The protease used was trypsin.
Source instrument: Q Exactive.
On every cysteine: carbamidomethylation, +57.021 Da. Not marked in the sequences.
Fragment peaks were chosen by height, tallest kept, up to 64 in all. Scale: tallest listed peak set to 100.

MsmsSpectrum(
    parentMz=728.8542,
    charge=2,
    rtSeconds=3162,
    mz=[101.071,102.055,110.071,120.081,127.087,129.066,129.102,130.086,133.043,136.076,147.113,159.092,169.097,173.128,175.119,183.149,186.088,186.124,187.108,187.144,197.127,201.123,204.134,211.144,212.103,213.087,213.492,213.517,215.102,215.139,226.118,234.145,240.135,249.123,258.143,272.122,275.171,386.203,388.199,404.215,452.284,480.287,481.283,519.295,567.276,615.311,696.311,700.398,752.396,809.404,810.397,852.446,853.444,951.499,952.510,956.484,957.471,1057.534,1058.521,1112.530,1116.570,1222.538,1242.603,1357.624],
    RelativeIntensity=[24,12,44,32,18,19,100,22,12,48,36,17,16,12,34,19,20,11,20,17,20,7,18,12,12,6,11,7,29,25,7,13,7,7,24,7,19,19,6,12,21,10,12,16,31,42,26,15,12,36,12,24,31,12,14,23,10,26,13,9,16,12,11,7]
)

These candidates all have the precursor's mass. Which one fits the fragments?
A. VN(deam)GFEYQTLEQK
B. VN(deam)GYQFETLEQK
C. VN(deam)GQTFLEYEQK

C. The number of matched b and y ions is 7 for A, 7 for B and 12 for C.

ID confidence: very high, 99%
Explained peaks:
mz,ion
101.07,imm Q
102.06,imm E
120.08,imm F
129.10,y1-H2O
130.09,y1-NH3
136.08,imm Y
147.11,y1
187.11,a2
215.10,b2
258.14,y2-NH3
272.12,b3
275.17,y2
386.20,y3-H2O
404.22,y3
567.28,y4
696.31,y5
809.40,y6
956.48,y7
1057.53,y8
1242.60,y10
1357.62,y11